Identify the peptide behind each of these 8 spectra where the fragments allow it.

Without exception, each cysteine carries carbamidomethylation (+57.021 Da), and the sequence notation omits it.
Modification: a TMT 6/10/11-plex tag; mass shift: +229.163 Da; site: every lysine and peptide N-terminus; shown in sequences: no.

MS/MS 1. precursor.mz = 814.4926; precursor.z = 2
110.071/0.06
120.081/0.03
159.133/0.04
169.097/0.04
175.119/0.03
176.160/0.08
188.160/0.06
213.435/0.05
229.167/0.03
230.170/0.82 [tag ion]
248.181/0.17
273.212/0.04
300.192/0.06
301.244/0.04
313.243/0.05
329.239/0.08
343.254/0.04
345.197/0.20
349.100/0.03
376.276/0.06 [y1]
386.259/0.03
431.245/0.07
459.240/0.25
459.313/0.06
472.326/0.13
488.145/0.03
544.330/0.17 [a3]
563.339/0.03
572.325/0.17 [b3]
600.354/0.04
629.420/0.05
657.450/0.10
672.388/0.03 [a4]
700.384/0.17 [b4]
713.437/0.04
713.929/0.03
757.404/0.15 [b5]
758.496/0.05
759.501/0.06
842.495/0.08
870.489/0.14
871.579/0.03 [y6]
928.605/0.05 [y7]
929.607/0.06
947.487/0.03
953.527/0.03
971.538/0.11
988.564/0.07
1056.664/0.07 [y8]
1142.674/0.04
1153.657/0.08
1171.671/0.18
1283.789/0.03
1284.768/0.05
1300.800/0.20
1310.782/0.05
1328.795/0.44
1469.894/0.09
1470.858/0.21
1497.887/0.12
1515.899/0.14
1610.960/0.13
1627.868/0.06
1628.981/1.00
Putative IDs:
#1 ENVQGVVIPSK (prob. 90%)
Modifications: only the fixed ones | Molecular formula: C67[13C]8H128N16[15N]2O21

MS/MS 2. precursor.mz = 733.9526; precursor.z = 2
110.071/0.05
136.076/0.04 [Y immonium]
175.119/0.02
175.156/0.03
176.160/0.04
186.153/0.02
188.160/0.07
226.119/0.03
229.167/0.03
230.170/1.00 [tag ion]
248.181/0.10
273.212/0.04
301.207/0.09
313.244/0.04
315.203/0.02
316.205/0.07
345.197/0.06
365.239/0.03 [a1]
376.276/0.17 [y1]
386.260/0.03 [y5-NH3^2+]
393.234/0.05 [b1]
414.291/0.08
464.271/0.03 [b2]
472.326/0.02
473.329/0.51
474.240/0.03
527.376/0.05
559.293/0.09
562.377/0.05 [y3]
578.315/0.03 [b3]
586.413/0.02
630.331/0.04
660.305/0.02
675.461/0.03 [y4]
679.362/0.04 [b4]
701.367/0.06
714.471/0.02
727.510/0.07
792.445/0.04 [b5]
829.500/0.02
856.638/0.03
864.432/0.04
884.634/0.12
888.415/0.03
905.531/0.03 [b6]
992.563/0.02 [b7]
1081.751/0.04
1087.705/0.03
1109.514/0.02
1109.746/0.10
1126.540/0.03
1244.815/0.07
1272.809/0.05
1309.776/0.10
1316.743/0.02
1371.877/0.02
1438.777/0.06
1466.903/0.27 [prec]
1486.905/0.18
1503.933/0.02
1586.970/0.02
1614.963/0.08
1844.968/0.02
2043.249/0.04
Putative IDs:
#1 YANTLLSVK (prob. 90%)
Modifications: only the fixed ones | Molecular formula: C62[13C]8H117N13[15N]2O18

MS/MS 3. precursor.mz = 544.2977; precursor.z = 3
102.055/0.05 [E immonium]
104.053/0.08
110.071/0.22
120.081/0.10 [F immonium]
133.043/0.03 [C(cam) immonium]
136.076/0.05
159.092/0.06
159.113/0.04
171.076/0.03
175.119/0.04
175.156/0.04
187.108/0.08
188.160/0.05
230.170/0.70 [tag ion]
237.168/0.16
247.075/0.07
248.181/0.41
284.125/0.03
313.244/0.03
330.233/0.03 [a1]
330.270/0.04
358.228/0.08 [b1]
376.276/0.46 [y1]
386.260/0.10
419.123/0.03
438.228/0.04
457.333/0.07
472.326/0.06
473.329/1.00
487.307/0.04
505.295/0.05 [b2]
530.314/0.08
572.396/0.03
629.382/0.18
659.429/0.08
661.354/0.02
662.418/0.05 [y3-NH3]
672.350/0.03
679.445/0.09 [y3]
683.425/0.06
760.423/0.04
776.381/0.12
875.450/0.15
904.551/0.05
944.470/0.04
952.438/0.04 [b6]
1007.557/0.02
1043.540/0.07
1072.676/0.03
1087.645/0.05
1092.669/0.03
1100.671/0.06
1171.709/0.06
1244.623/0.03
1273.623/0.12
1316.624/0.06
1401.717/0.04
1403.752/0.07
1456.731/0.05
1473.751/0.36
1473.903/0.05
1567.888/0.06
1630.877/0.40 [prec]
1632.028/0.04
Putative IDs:
#1 QFCTGEFRK (prob. 90%)
Modifications: only the fixed ones | Molecular formula: C67[13C]8H117N17[15N]2O19S

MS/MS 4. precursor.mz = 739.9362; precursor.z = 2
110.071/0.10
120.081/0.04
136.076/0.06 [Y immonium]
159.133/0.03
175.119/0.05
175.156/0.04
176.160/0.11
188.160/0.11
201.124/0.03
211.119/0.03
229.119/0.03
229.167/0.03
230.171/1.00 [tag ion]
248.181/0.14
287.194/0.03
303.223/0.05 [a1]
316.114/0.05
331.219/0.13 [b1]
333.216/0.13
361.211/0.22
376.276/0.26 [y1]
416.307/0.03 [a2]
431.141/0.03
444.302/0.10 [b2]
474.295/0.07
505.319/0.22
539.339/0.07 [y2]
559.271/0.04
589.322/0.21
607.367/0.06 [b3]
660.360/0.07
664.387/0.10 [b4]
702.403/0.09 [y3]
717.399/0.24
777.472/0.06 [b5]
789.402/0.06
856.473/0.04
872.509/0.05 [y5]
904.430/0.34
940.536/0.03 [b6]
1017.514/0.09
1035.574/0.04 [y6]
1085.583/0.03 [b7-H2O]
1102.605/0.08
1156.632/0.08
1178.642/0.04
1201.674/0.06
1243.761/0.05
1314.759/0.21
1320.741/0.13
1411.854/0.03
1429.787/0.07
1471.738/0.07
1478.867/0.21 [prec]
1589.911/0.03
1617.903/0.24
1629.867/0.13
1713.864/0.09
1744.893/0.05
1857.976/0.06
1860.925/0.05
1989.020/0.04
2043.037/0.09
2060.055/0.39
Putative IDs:
#1 TLYGIYYK (prob. 99%)
Modifications: only the fixed ones | Molecular formula: C67[13C]8H113N11[15N]2O17

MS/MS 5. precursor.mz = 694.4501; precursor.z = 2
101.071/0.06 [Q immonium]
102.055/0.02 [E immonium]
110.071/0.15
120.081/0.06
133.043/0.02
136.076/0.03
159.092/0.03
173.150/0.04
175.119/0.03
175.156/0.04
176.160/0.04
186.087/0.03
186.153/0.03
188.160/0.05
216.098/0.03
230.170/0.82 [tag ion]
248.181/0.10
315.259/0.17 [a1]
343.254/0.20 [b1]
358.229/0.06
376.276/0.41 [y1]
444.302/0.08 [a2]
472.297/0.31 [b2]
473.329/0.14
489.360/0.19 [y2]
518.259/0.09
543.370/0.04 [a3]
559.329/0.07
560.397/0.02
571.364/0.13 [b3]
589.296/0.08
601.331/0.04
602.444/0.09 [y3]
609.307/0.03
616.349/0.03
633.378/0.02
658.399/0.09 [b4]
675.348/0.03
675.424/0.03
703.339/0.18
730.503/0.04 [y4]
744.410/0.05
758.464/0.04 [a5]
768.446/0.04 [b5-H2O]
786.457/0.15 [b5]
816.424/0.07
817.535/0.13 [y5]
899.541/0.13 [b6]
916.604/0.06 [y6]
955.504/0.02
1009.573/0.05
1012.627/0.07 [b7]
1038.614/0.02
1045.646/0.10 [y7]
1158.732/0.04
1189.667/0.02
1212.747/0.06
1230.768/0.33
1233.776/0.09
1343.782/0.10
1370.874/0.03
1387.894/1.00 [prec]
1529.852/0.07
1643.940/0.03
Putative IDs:
#1 IEVSQLLK (prob. 95%)
Modifications: only the fixed ones | Molecular formula: C58[13C]8H116N12[15N]2O17

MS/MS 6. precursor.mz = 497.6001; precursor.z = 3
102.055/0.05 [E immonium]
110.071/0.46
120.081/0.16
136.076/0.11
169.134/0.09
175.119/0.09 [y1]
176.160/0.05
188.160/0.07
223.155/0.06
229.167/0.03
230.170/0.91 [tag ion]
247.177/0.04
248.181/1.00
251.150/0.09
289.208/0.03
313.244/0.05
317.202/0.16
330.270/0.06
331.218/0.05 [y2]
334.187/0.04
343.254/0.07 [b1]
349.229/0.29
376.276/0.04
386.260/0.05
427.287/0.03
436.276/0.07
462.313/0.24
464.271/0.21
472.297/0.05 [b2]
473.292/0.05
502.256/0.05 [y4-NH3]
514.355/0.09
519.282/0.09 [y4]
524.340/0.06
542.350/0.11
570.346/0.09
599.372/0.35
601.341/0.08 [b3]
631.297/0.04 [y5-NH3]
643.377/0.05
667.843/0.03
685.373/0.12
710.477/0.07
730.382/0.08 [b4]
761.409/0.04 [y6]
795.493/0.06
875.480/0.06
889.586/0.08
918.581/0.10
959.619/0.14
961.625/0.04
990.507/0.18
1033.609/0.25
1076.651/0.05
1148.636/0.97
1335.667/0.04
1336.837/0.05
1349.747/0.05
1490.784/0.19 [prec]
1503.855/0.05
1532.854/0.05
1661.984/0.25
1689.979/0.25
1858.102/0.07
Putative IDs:
#1 LEEELEGMRR (prob. 90%)
Modifications: only the fixed ones | Molecular formula: C59[13C]4H108N17[15N]O21S

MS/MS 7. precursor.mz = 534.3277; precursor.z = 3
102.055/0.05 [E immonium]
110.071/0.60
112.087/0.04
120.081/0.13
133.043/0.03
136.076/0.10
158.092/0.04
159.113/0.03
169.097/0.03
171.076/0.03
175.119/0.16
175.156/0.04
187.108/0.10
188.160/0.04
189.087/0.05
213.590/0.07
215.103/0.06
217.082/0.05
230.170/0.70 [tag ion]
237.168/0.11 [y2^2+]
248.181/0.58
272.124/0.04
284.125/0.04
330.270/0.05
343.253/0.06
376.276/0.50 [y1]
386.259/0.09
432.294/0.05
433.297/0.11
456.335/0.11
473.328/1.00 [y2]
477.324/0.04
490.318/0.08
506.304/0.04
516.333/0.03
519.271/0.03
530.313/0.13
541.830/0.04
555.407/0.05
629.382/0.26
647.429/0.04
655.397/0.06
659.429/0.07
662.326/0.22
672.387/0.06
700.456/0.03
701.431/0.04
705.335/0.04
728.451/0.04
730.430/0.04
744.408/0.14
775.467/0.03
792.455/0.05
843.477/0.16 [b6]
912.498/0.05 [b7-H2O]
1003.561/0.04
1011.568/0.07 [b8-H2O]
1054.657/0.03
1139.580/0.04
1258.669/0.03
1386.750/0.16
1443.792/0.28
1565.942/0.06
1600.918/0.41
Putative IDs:
#1 GQEIVSSVVPK (prob. 90%)
Modifications: only the fixed ones | Molecular formula: C66[13C]8H127N15[15N]2O21

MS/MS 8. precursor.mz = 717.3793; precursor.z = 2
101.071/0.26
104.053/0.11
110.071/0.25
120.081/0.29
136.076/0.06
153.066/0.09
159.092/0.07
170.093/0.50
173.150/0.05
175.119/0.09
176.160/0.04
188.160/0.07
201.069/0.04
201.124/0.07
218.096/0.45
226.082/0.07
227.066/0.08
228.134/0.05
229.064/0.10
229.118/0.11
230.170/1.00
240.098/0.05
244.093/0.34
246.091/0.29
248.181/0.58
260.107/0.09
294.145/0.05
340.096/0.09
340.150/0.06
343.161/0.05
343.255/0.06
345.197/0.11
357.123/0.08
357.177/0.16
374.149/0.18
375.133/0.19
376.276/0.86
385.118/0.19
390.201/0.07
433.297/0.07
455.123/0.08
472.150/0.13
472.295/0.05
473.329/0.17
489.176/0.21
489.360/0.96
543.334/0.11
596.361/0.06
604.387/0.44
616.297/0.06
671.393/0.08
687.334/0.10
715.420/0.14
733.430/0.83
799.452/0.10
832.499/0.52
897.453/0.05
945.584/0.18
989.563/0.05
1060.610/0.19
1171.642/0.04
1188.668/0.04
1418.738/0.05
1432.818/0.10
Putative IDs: no peptide assigned

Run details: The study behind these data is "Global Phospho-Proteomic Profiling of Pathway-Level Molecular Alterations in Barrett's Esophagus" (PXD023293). The sample comes from Homo sapiens. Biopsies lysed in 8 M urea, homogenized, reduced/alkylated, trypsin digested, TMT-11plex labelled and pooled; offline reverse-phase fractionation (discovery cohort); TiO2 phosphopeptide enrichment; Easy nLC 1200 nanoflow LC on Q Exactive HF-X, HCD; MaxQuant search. Digestion protease: trypsin. Analysis was carried out on Q Exactive HF-X. Fragment peaks have been charge-reduced to 1+ wherever their charge could be determined.